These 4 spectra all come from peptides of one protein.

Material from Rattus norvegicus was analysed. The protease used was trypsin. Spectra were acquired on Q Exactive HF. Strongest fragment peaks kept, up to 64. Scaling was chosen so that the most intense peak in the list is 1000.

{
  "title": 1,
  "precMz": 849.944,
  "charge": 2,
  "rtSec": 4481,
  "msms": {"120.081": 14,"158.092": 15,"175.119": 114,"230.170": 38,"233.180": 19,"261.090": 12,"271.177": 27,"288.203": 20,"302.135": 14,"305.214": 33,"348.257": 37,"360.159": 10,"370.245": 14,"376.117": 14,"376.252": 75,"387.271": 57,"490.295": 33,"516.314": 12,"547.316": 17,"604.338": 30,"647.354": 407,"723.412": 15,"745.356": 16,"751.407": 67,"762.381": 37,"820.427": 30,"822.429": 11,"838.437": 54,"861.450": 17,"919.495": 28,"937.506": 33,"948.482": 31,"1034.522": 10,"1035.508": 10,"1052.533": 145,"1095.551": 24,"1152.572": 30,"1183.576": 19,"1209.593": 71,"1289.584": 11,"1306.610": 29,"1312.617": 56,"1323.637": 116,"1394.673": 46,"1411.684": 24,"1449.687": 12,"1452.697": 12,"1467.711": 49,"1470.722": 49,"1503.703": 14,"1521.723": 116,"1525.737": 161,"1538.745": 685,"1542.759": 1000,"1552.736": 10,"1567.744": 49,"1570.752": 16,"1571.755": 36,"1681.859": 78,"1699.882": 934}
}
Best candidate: [+304.2071]-ANGGFSVDMEVLR
Chance of being right: 99%
Fragment matches:
175.119	y1
288.203	y2
387.271	y3
516.314	y4
647.354	y5
762.381	y6
861.450	y7
948.482	y8
1095.551	y9
1152.572	y10
1209.593	y11
1323.637	y12
376.252	b1
490.295	b2
547.316	b3
604.338	b4
751.407	b5
838.437	b6
937.506	b7
1052.533	b8
1183.576	b9
1312.617	b10
1411.684	b11
158.092	y1-NH3
271.177	y2-NH3
370.245	y3-NH3
745.356	y6-NH3
1306.610	y12-NH3
820.427	b6-H2O
919.495	b7-H2O
1034.522	b8-H2O
1035.508	b8-NH3
348.257	a1
723.412	a5
302.135	int(SVD)
360.159	int(MEV)
376.117	int(DME)
120.081	F immonium
305.214	whole tag

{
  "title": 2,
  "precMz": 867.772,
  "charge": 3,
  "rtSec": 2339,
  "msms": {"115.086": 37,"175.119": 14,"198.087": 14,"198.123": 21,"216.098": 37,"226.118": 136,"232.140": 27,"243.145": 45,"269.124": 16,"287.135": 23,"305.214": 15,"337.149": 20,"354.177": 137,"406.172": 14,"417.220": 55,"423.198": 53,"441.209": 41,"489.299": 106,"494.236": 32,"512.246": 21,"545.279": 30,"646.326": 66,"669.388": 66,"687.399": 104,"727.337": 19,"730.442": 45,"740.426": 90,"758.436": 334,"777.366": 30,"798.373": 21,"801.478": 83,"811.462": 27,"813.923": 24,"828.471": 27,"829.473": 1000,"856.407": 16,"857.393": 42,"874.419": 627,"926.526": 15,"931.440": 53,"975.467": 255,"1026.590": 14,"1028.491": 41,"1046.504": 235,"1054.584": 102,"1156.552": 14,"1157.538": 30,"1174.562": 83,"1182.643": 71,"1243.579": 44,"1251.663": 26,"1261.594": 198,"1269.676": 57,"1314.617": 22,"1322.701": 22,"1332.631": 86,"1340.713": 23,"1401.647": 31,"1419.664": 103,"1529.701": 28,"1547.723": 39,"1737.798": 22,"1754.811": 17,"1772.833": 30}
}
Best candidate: [+304.2071]-PSPTAAPQQSASQATPMTQGQGR
Chance of being right: 99%
Fragment matches:
175.119	y1
232.140	y2
417.220	y4
545.279	y5
646.326	y6
777.366	y7
874.419	y8
975.467	y9
1046.504	y10
1174.562	y11
1261.594	y12
1332.631	y13
1419.664	y14
1547.723	y15
1772.833	y17
489.299	b2
687.399	b4
758.436	b5
829.473	b6
926.526	b7
1054.584	b8
1182.643	b9
1269.676	b10
1340.713	b11
856.407	y8-H2O
857.393	y8-NH3
1028.491	y10-H2O
1156.552	y11-H2O
1157.538	y11-NH3
1243.579	y12-H2O
1314.617	y13-H2O
1401.647	y14-H2O
1529.701	y15-H2O
1754.811	y17-H2O
669.388	b4-H2O
740.426	b5-H2O
811.462	b6-H2O
1251.663	b10-H2O
1322.701	b11-H2O
730.442	a5
801.478	a6
1026.590	a8
198.087	int(QS-H2O)
198.123	int(PQ-CO)
216.098	int(QS)
226.118	int(PQ)
269.124	int(QSA-H2O)
287.135	int(QSA)
354.177	int(PQQ)
441.209	int(PQQS)
512.246	int(PQQSA)
305.214	whole tag

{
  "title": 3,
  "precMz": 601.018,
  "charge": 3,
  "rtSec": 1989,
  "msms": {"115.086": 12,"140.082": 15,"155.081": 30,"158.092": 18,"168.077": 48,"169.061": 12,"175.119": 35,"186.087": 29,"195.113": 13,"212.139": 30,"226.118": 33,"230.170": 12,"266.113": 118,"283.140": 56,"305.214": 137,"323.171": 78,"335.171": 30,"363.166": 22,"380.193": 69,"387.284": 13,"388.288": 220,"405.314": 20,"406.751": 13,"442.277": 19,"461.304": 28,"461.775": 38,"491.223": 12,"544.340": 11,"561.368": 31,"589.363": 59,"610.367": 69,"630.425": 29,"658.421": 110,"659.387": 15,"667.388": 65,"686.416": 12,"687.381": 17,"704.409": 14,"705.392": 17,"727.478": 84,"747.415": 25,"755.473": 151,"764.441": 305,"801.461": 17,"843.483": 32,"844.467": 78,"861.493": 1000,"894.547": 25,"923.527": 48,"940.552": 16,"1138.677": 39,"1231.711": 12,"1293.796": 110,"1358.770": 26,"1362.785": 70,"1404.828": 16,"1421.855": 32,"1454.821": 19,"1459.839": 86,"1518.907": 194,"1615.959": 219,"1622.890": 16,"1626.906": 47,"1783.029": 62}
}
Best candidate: QGPPQK[+304.2071]PPGPAGPIR
Chance of being right: 99%
Fragment matches:
175.119	y1
442.277	y4
610.367	y6
667.388	y7
764.441	y8
861.493	y9
1293.796	y10
1421.855	y11
1518.907	y12
1615.959	y13
186.087	b2
283.140	b3
380.193	b4
940.552	b6
747.415	y8-NH3
844.467	y9-NH3
1404.828	y11-NH3
168.077	b2-H2O
169.061	b2-NH3
266.113	b3-NH3
363.166	b4-NH3
491.223	b5-NH3
923.527	b6-NH3
461.775	b6-H2O++
158.092	a2
155.081	int(GP)
195.113	int(PP)
226.118	int(PQ)
323.171	int(PPQ)
561.368	int(QK[+304.2071])
658.421	int(PQK[+304.2071])
755.473	int(PPQK[+304.2071])
305.214	whole tag

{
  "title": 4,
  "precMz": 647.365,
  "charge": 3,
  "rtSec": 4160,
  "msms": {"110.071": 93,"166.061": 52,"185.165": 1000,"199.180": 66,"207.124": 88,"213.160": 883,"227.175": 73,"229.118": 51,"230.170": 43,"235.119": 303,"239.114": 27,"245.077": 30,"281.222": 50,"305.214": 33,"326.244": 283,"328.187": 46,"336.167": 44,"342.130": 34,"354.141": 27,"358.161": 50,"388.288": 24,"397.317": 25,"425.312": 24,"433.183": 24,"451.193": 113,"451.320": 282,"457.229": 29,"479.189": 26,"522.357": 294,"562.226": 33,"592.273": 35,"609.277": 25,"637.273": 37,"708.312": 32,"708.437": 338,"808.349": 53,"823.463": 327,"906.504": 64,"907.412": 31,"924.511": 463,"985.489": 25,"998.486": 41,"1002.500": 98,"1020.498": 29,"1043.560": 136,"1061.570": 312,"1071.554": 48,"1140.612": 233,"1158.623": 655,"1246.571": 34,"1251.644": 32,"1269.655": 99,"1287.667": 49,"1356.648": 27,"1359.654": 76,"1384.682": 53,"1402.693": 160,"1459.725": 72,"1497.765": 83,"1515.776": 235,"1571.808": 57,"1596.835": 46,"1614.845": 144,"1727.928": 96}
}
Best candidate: VLLVIDEPHTDWAK[+304.2071]
Chance of being right: 99%
Fragment matches:
451.320	y1
522.357	y2
708.437	y3
823.463	y4
924.511	y5
1061.570	y6
1158.623	y7
1287.667	y8
1402.693	y9
1515.776	y10
1614.845	y11
1727.928	y12
213.160	b2
326.244	b3
425.312	b4
906.504	y5-H2O
1043.560	y6-H2O
1140.612	y7-H2O
1269.655	y8-H2O
1384.682	y9-H2O
1497.765	y10-H2O
1596.835	y11-H2O
185.165	a2
397.317	a4
199.180	int(LL-CO)
207.124	int(PH-CO)
227.175	int(LL)
229.118	int(ID)
235.119	int(PH)
239.114	int(HT)
245.077	int(DE)
328.187	int(VID)
336.167	int(PHT)
342.130	int(DEP)
354.141	int(HTD)
358.161	int(IDE)
451.193	int(PHTD)
457.229	int(VIDE)
479.189	int(DEPH)
637.273	int(PHTDW)
708.312	int(PHTDWA)
110.071	H immonium
305.214	whole tag

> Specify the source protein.
Synapsin-1 (Syn1, P09951).

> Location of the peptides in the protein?
VLLVIDEPHTDWAK (115-128), ANGGFSVDMEVLR (157-169), PSPTAAPQQSASQATPMTQGQGR (507-529), QGPPQKPPGPAGPIR (586-600).

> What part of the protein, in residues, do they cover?
The protein has 704 residues and they cover 65 of them (9%).